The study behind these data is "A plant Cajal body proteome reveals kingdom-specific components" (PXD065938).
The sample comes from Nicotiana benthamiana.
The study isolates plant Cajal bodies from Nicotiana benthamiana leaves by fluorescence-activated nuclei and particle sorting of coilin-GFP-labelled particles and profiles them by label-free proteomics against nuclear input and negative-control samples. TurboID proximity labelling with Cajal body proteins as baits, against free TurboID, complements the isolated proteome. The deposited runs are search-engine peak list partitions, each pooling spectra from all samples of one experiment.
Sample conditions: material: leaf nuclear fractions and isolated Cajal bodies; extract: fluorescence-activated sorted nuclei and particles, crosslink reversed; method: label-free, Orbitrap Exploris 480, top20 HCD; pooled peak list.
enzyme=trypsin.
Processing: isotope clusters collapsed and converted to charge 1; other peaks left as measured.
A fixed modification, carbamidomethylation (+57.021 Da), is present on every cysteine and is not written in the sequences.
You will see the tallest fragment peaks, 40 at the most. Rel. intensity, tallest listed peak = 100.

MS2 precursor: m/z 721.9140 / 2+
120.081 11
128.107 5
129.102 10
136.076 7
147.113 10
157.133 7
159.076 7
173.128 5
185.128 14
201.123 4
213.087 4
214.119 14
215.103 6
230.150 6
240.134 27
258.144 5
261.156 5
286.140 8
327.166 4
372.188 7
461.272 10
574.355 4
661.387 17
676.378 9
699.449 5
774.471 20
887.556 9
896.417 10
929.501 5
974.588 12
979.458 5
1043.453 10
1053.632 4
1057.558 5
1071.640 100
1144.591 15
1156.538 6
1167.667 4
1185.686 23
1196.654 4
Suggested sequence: GTVNPSLLSLSLNK
Probability: 0.99
Modifications: none
Calculated mass: 1441.8140 Da
Fragment annotation: 1071.640 [y10] | 240.134 [b3-H2O] | 1185.686 [y11] | 774.471 [y7] | 661.387 [y6] | 214.119 [int VN] | 974.588 [y9] | 461.272 [y4] | 147.113 [y1] | 129.102 [y1-H2O] | 887.556 [y8] | 372.188 [b4] | 159.076 [b2] | 230.150 [a3] | 258.144 [b3] | 173.128 [int TV-CO] | 261.156 [y2] | 201.123 [int TV] | 574.355 [y5] | 1167.667 [y11-H2O] | 1053.632 [y10-H2O]